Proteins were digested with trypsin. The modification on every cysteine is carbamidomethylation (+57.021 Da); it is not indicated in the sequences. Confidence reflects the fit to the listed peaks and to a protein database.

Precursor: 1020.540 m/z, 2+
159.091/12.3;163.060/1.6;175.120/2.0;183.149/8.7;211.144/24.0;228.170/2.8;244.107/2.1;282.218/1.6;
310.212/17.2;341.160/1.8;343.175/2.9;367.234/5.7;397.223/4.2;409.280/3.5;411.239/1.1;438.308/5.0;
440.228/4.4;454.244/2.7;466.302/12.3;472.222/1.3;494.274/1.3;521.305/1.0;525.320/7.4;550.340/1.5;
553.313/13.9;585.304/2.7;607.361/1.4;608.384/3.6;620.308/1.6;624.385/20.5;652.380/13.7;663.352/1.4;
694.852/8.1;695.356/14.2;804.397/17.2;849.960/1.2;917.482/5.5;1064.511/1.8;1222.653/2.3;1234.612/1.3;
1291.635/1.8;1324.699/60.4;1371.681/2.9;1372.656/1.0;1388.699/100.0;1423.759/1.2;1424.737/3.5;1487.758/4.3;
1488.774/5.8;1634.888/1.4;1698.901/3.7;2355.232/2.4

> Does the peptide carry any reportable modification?
The answer is yes: oxidation on M11.

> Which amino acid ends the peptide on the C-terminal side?
R, that is, arginine.

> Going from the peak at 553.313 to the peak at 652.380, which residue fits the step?
The observed gap, 99.067, agrees with the residue mass of valine (V), 99.068.

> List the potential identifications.
VGWPLVPGGLM[Oxidation]LPSPNAYR
How sure: 99%

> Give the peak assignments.
175.120 y1
620.308 y5
804.397 y7
917.482 y8
1064.511 y9
1234.612 y11
1291.635 y12
1388.699 y13
694.852 y13^2
1487.758 y14
343.175 b3
440.228 b4
553.313 b5
652.380 b6
1324.699 y13-64
1371.681 y13-17
1423.759 y14-64
525.320 a5
624.385 a6
183.149 int(PL-28)
211.144 int(PL)
244.107 int(GW)
310.212 int(PLV)
341.160 int(GWP)
367.234 int(LVPG)
397.223 int(WPL)
454.244 int(GWPL)
472.222 int(PGGLM[Oxidation])
521.305 int(PLVPGG)
585.304 int(PGGLM[Oxidation]L)
159.091 W immonium
1488.774 y14 iso1

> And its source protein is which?
2,2-dialkylglycine decarboxylase (SMACR_07315, A0A8S8ZDS0), residues 222 to 240.

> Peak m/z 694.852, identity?
m/z 694.852 is due to y13^2, that is, the last 13 residues (PGGLMLPSPNAYR), charge 2+.

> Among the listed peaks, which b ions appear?
b3, b4, b5 and b6.